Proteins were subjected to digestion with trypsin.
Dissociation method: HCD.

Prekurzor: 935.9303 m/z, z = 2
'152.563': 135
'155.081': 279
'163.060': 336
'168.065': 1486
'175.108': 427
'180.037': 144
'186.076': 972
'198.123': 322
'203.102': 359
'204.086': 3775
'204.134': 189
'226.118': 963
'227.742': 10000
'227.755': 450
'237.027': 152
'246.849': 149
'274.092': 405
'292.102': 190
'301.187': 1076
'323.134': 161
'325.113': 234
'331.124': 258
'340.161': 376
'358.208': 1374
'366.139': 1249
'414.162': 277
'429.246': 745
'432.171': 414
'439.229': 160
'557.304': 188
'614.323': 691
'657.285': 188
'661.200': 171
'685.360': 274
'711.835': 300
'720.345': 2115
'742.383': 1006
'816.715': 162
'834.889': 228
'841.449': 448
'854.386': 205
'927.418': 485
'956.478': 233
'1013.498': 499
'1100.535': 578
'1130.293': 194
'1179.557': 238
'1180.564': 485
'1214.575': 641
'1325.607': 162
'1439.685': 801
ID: TTGGDPQNSGDVGAGQAGPGK
Confidence: 0.99
PTMs: none
Calculated mass: 1869.8453 Da
Precursor error: +0.4 ppm
Share of listed intensity explained: 41%
Residues whose order the peaks leave open: G3-D5, P6-Q7, G20-K21
Interpreted peaks:
y2: 204.134
y3: 301.187
y4: 358.208
y5: 429.246
y6: 557.304
y7: 614.323
y8: 685.360
y9: 742.383
y10: 841.449
y11: 956.478
y12: 1013.498
y13: 1100.535
y14: 1214.575
y16: 1439.685
y16^2: 720.345
y19^2: 834.889
b2: 203.102
b5: 432.171
b7: 657.285
y15-17: 1325.607
y16-17^2: 711.835
b5-18: 414.162
a2: 175.108
p-17^2: 927.418
AGP internal: 226.118
TGGD internal: 331.124
PQN internal: 340.161